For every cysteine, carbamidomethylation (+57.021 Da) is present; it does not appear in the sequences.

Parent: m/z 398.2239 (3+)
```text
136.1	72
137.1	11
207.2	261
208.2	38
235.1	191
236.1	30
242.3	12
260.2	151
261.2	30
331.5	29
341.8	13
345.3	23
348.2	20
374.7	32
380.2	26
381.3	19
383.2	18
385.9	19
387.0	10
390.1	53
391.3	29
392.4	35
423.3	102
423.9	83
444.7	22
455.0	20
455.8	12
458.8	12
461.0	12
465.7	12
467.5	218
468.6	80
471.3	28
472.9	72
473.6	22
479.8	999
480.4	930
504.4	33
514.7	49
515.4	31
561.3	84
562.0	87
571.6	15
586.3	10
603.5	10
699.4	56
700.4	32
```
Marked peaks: 479.8 = y(8)++ | 207.2 = a(2) | 467.5 = b(8)++ | 235.1 = b(2) | 260.2 = y(2) | 423.3 = y(7)++ | 561.3 = y(9)++ | 136.1 = Imm-Y | 504.4 = y(4) | 345.3 = b(6)++
Top candidate: AYINKVEDLK - confident, 99%
Modified residues: none | Elemental formula: C54H89N13O17 | Calculated mass: 1191.6499 Da | Error: -0.1 ppm | Share of listed intensity explained: 51% | Protein: Acyl-CoA-binding protein (DBI, A0A5F5PJZ0) | Residues: 134-143 | Species: Equus caballus | Residues the ladder does not order: N4-V6, E7-D8, L9-K10

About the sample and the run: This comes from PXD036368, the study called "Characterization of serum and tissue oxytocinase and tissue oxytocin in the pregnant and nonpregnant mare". The origin of the sample is Equus caballus. Proteolysis: trypsin. The peptides were measured on Orbitrap Fusion. Fragment tolerance: 0.5 m/z.